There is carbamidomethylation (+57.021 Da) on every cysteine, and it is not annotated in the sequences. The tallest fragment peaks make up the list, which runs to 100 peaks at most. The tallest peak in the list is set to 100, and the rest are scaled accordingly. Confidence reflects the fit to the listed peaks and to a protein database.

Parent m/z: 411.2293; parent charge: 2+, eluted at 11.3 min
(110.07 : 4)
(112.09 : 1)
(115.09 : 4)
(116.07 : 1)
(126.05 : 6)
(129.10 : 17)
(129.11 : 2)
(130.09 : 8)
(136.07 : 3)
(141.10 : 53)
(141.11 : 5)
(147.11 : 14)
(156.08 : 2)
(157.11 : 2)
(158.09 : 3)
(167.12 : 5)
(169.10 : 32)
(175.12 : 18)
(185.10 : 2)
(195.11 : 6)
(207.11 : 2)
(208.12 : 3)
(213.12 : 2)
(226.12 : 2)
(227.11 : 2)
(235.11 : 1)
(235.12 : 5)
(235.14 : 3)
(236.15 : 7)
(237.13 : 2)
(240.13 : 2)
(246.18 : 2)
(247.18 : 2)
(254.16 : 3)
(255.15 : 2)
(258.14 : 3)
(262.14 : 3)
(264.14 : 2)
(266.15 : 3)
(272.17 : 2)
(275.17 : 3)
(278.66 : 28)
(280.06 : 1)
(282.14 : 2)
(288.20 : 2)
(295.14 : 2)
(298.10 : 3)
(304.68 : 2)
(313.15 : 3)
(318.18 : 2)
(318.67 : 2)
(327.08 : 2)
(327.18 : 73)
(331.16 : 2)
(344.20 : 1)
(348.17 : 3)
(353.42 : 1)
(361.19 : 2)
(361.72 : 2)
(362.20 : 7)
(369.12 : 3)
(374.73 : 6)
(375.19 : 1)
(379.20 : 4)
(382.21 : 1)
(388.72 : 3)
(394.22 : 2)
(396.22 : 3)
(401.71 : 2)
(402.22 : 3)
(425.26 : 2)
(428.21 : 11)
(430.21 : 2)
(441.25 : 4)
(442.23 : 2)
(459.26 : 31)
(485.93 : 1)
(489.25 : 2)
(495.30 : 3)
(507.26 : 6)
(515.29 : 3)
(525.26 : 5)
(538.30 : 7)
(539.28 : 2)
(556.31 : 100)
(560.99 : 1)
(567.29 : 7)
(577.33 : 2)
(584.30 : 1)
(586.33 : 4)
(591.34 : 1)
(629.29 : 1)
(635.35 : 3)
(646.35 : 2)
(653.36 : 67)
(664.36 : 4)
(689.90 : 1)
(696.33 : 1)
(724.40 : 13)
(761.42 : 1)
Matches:
1. PAPPPSQK 99%
Chemical formula: C37H60N10O11; Backbone bonds with an ion: 7 of 7; Source protein: Target of Nesh-SH3 (ABI3BP, Q7Z7G0); Protein positions: 98-105; Precursor neutral mass: 820.444 Da; Residues the ladder does not order: none
Interpreted peaks:
- 129.10: y1-H2O
- 130.09: y1-NH3
- 141.10: a2
- 147.11: y1
- 167.12: int. PP-CO
- 169.10: b2
- 195.11: int. PP
- 258.14: y2-NH3
- 266.15: b3
- 275.17: y2
- 278.66: y5 2+
- 282.14: int. PPS
- 295.14: int. PSQ-H2O
- 313.15: int. PSQ
- 318.18: y6-H2O 2+
- 318.67: y6-NH3 2+
- 327.18: y6 2+
- 344.20: y3-H2O
- 362.20: y3
- 379.20: int. PPPS
- 402.22: precursor-H2O 2+
- 441.25: y4-H2O
- 442.23: y4-NH3
- 459.26: y4
- 507.26: int. PPPSQ
- 538.30: y5-H2O
- 539.28: y5-NH3
- 556.31: y5
- 635.35: y6-H2O
- 653.36: y6
- 724.40: y7

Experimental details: The analysed material came from Homo sapiens. Experimental condition: clinical group: histologically normal; time: adult; material: ovary; extract: basic reversed-phase peptide fractionation; method: basic reversed-phase fractionation, LTQ Orbitrap Elite; fraction: 12. Proteins were proteolysed with trypsin. Frag. method: HCD.